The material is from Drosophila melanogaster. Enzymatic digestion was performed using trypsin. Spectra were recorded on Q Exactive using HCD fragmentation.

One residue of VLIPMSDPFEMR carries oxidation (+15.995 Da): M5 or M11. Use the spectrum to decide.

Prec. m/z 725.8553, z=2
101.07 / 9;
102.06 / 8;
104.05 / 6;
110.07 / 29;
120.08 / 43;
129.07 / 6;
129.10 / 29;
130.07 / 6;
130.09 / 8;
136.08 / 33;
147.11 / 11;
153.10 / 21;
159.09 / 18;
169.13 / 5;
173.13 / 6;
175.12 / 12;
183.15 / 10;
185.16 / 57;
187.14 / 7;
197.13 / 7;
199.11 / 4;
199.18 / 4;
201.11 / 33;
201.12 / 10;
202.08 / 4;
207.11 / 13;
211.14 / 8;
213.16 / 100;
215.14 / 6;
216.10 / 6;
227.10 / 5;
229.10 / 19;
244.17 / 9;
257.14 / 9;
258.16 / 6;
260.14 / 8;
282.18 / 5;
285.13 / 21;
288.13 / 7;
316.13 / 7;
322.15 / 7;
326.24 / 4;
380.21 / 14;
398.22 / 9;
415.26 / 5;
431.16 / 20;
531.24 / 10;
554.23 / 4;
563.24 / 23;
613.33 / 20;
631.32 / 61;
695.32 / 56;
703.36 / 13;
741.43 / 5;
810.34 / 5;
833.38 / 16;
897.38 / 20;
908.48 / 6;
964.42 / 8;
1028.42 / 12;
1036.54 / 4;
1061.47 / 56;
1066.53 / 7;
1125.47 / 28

The modification is located at M11, i.e. VLIPMSDPFEM(ox)R. Judged by y2 at 322.15, y5 at 695.32 and y7 at 897.38, the fit is to M11 and not to M5.

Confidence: very high, 99%
Peak labels:
102.06  imm. E
104.05  imm. M
120.08  imm. F
175.12  y1
185.16  a2
213.16  b2
258.16  y2-CH4SO
316.13  int PMS
322.15  y2
326.24  b3
431.16  int PMSD
531.24  y9-CH4SO(2+)
554.23  y9-H2O(2+)
563.24  y9(2+)
631.32  y5-CH4SO
695.32  y5
810.34  y6
833.38  y7-CH4SO
897.38  y7
964.42  y8-CH4SO
1028.42  y8
1061.47  y9-CH4SO
1125.47  y9